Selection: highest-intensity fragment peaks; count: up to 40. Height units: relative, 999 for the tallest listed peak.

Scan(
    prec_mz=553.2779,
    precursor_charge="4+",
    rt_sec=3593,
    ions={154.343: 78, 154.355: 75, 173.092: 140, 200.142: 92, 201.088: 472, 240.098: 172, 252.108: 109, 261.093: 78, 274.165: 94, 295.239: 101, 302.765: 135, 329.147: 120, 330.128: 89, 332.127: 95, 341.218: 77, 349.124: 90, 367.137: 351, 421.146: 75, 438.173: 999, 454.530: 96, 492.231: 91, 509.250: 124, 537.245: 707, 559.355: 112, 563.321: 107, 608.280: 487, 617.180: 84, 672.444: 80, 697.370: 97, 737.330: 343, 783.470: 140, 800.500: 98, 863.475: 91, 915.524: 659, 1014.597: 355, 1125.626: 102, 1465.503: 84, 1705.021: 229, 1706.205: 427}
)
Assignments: AE-CO internal 173.09, AE internal 201.09, b2 252.11, EM internal 261.09, AEQ internal 329.15, AEM internal 332.13, b3-H2O 349.12, b3 367.14, b4-NH3 421.15, b4 438.17, a5 509.25, b5 537.25, y4 559.36, y9-NH3++ 563.32, b6 608.28, y5 672.44, b7 737.33, y6-NH3 783.47, y6 800.50, y7 915.52, y8 1014.60, y9-NH3 1125.63
Hits:
1. HNDAVAEMAEQVDQLNK[+57.0215]LK: medium
2. HNDAVAEMAEQVDQLNKLK[+57.0215]: very low
Same sequence; the site is what is uncertain.

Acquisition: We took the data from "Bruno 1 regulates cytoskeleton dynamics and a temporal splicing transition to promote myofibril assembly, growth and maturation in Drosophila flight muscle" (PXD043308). Sampled organism(s): Drosophila melanogaster. Conditions of this sample: material: flight muscle. The protease here was trypsin. Run on Q Exactive HF, fragmented with HCD.